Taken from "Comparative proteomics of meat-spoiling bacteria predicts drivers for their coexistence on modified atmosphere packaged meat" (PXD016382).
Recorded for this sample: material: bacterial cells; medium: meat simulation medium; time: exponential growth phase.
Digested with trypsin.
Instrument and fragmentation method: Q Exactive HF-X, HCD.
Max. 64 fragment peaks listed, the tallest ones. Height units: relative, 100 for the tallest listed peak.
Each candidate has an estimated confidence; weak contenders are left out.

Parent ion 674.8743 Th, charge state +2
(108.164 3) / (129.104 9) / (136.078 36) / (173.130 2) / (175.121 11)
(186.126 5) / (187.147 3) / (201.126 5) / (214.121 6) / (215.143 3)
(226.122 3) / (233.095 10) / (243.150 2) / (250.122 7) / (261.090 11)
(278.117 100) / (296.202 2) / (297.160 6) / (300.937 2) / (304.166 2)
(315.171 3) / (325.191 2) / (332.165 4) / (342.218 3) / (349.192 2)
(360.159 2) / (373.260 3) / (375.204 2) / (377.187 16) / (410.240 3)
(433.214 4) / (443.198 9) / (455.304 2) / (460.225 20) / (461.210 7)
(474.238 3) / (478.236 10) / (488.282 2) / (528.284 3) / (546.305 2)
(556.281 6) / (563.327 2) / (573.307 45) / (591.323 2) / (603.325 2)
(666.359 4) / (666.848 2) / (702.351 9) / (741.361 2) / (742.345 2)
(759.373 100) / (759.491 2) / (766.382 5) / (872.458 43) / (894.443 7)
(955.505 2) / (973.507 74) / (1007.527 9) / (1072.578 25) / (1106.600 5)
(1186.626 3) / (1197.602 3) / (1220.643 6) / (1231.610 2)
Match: KNVLQYDDVVR
Confidence in the match: 0.90
Alternatives: none
Mods: none; Elemental formula: C59H97N17O19; Theoretical neutral mass: 1347.7147 Da; Error: +14.4 ppm; Bonds covered: 7 of 10; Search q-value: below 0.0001; Observed mass: 1347.734 Da; Order not shown by the fragments: Y6-D8
Peak assignments: 136.078: imm(Y), 175.121: y1, 1007.527: y8, 894.443: y7, 1220.643: y10, 1106.600: y9, 766.382: y6, 666.359: precursor-NH3(2+), 373.260: y3, 342.218: b3, 226.122: b2-NH3, 243.150: b2, 325.191: b3-NH3, 455.304: b4
Looks chimeric with: YNVTIGEPTAER (2+), giving 278.117: b2, 304.166: y2, 375.204: y3, 377.187: b3, 478.236: b4, 573.307: y5, 591.323: b5, 702.351: y6, 759.373: y7, 872.458: y8, 973.507: y9, 1072.578: y10, 1186.626: y11